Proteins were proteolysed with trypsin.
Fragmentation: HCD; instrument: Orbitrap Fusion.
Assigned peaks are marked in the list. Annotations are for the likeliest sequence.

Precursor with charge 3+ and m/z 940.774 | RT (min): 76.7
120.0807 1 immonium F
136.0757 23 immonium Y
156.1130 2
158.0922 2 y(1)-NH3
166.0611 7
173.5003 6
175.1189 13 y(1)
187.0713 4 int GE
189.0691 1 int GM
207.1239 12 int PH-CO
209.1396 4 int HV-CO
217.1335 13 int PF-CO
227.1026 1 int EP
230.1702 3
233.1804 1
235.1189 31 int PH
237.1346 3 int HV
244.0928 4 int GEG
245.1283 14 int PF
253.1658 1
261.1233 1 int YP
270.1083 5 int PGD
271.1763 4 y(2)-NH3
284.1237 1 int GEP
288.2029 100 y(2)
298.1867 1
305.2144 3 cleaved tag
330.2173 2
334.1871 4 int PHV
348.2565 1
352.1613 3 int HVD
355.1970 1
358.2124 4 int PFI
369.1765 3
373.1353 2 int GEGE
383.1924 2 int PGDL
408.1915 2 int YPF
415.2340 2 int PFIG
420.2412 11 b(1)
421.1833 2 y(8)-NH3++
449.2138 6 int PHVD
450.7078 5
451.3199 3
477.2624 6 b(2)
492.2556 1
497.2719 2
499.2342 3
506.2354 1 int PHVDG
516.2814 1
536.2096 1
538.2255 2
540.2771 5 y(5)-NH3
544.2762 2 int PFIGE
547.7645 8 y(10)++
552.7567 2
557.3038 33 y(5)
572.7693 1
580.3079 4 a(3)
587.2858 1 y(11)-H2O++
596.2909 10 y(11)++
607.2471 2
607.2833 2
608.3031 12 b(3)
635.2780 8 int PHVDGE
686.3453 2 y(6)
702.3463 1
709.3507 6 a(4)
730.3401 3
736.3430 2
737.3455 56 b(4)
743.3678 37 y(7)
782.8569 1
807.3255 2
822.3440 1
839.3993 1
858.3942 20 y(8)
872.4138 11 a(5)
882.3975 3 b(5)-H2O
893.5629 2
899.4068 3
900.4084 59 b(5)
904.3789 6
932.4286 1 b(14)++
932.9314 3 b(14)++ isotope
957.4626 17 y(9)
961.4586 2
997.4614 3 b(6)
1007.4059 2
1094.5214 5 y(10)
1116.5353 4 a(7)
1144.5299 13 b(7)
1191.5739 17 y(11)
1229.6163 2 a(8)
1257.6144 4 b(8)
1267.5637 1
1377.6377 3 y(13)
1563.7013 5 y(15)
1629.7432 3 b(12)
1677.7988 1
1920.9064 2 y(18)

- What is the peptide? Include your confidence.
  1. (+304.21)-DGMEYPFIGEGEPHVDGEPGDLR: near certain

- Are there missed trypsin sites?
  There are none.

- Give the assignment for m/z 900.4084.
  m/z: 900.4084 | Ion: b(5) | Description: the first 5 residues (DGMEY), charge 1+

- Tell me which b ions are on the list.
  b1, b2, b3, b4, b5, b6, b7, b8, b12 and b14.

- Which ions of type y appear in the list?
  y1, y2, y5, y6, y7, y8, y9, y10, y11, y13, y15 and y18.